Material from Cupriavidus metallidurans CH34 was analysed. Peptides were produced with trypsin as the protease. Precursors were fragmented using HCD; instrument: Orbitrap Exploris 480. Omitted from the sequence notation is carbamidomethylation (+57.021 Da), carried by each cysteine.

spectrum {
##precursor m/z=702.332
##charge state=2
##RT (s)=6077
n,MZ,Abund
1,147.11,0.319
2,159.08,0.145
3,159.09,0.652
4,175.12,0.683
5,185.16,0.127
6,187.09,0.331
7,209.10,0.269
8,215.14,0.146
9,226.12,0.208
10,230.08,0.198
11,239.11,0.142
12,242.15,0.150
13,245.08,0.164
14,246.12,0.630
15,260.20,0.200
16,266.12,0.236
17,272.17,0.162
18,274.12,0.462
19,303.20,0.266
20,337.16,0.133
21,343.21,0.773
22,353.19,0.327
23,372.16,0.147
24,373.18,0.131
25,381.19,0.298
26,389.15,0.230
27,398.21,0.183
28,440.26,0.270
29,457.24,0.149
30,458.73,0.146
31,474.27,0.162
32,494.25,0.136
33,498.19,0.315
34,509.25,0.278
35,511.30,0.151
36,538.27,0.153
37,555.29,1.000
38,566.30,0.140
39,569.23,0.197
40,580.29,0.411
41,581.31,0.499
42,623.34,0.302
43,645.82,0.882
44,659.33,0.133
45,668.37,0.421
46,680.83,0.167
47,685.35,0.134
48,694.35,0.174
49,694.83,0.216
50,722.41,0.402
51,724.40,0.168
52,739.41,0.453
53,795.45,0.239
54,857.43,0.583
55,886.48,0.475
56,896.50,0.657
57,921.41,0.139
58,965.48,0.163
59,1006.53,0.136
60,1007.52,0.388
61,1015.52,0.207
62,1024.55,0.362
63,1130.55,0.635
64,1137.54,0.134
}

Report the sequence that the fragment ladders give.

For precursor m/z 702.332 and charge 2+: neutral mass 1402.649 Da.

Stepping through the y ions from the C-terminus, beginning from water plus a proton (19.018):
y1 175.12: +156.10 = R
y2 272.17: +97.05 = P
y3 343.21: +71.04 = A
y5 555.29: +212.08 = a gap that could be D + P
y6 668.37: +113.08 = L/I
y7 739.41: +71.04 = A
y8 886.48: +147.07 = F
y9 1015.52: +129.04 = E
y10 1130.55: +115.03 = D
Last y -> MH+ (whole peptide): 273.11 = a gap that could be C(+57.02) + L/I, or S + W

Reading from the N-terminal end, the b series starts at a proton (1.007):
b2 274.12: +273.11 = a gap that could be C(+57.02) + L/I, or S + W
b3 389.15: +115.03 = D

Result: [273.11 Da]DEFAL[212.08 Da]APR, incomplete where a mass is shown. Each L may be isoleucine.

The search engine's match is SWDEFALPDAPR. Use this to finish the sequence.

273.11: SW, 273.111 by calculation
212.08: PD, 212.080 by calculation
Peptide mass: 1402.652 Da (calculated).

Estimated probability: 0.99
Fragment annotation: 555.29 [y5], 343.21 [y3], 175.12 [y1], 159.09 [W immonium], 1130.55 [y10], 246.12 [a2], 886.48 [y8], 274.12 [b2], 739.41 [y7], 668.37 [y6], 389.15 [b3], 1015.52 [y9], 272.17 [y2], 538.27 [y5-NH3]